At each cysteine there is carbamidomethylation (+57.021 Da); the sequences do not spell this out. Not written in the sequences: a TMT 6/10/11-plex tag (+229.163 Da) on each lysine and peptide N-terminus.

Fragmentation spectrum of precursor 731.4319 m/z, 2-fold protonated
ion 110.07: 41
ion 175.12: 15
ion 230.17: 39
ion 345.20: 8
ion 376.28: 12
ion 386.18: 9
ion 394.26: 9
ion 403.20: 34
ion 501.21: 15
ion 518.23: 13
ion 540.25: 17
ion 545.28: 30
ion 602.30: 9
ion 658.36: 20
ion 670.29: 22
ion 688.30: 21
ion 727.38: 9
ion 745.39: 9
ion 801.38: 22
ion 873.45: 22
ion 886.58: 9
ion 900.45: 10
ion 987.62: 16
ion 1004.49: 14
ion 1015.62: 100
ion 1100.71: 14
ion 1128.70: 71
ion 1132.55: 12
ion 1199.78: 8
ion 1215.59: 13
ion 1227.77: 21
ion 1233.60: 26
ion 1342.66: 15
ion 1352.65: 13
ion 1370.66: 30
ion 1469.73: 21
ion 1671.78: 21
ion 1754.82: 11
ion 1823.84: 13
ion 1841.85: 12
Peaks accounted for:
| m/z | ion |
|---|---|
| 230.17 | tag ion |
| 886.58 | b4 |
| 987.62 | a5 |
| 1015.62 | b5 |
| 1100.71 | a6 |
| 1128.70 | b6 |
| 1199.78 | a7 |
| 1227.77 | b7 |
Proposed sequence: AKEVELVSE 95%
Elemental formula: C59[13C]8H114N12[15N]2O21; Error: +0.0 ppm; Source protein: H/ACA ribonucleoprotein complex subunit DKC1 (DKC1, O60832); Measured neutral mass: 1460.849 Da; Order not fixed by the main ion series: A1-V4, S8-E9

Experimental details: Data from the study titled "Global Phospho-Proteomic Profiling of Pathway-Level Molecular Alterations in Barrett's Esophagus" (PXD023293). Sample: Homo sapiens. Sample details: material: esophageal biopsy; multiplexed: Barrett's esophagus, paired adjacent normal and non-Barrett's control biopsies. Proteins were subjected to digestion with trypsin. The peptides were measured on Q Exactive HF-X. Charge deconvolution was applied to those fragments whose charge was readable.